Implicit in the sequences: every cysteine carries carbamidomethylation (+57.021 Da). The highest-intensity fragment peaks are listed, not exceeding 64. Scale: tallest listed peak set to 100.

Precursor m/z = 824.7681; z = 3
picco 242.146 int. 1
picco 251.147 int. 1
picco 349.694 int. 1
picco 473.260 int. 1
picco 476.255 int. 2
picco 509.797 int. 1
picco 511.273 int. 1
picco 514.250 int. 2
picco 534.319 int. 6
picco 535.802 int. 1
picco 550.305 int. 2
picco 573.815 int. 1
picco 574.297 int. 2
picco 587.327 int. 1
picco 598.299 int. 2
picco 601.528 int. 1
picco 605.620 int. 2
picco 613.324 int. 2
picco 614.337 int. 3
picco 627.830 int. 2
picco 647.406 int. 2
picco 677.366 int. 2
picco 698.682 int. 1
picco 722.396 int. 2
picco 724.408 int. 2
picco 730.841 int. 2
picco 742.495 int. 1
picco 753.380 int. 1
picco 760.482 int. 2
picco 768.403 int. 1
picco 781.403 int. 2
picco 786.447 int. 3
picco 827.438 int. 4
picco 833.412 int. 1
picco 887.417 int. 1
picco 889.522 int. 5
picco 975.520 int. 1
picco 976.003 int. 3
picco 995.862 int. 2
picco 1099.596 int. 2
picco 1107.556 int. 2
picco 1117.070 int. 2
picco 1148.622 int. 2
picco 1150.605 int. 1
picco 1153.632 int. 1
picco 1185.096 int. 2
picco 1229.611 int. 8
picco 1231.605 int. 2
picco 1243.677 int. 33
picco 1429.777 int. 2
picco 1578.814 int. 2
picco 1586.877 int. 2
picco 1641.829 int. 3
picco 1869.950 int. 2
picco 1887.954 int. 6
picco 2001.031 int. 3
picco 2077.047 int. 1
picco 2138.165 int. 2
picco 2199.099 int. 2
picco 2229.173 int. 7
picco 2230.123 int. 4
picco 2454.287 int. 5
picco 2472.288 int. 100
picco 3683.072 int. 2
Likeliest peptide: LQMVLHTAGFMPGAEELIHHLK
Posterior probability: 99%
Calculated monoisotopic mass: 2471.2817 Da
Precursor error: +0.3 ppm
Intensity explained: 66%
Cleavages seen: 13 of 21
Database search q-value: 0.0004
Fragment ions:
picco 242.146 int. 1 (b2)
picco 251.147 int. 1 (?)
picco 349.694 int. 1 (?)
picco 473.260 int. 1 (?)
picco 476.255 int. 2 (b9²⁺)
picco 509.797 int. 1 (y8²⁺)
picco 511.273 int. 1 (?)
picco 514.250 int. 2 (?)
picco 534.319 int. 6 (y4)
picco 535.802 int. 1 (?)
picco 550.305 int. 2 (?)
picco 573.815 int. 1 (y10²⁺)
picco 574.297 int. 2 (?)
picco 587.327 int. 1 (?)
picco 598.299 int. 2 (?)
picco 601.528 int. 1 (?)
picco 605.620 int. 2 (?)
picco 613.324 int. 2 (?)
picco 614.337 int. 3 (?)
picco 627.830 int. 2 (?)
picco 647.406 int. 2 (y5)
picco 677.366 int. 2 (?)
picco 698.682 int. 1 (?)
picco 722.396 int. 2 (b6)
picco 724.408 int. 2 (?)
picco 730.841 int. 2 (?)
picco 742.495 int. 1 (?)
picco 753.380 int. 1 (?)
picco 760.482 int. 2 (y6)
picco 768.403 int. 1 (?)
picco 781.403 int. 2 (y14-NH3²⁺)
picco 786.447 int. 3 (?)
picco 827.438 int. 4 (?)
picco 833.412 int. 1 (?)
picco 887.417 int. 1 (?)
picco 889.522 int. 5 (y7)
picco 975.520 int. 1 (?)
picco 976.003 int. 3 (?)
picco 995.862 int. 2 (?)
picco 1099.596 int. 2 (?)
picco 1107.556 int. 2 (y20-NH3²⁺)
picco 1117.070 int. 2 (?)
picco 1148.622 int. 2 (?)
picco 1150.605 int. 1 (?)
picco 1153.632 int. 1 (?)
picco 1185.096 int. 2 (?)
picco 1229.611 int. 8 (b11)
picco 1231.605 int. 2 (?)
picco 1243.677 int. 33 (y11)
picco 1429.777 int. 2 (?)
picco 1578.814 int. 2 (y14)
picco 1586.877 int. 2 (?)
picco 1641.829 int. 3 (?)
picco 1869.950 int. 2 (y17-H2O)
picco 1887.954 int. 6 (y17)
picco 2001.031 int. 3 (y18)
picco 2077.047 int. 1 (?)
picco 2138.165 int. 2 (?)
picco 2199.099 int. 2 (?)
picco 2229.173 int. 7 (?)
picco 2230.123 int. 4 (?)
picco 2454.287 int. 5 (?)
picco 2472.288 int. 100 (precursor)
picco 3683.072 int. 2 (?)

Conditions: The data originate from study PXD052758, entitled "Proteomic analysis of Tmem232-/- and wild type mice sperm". The sample comes from Mus musculus. Enzyme: trypsin. Instrument of acquisition: timsTOF Pro. Processing: isotope clusters collapsed and converted to charge 1; other peaks left as measured.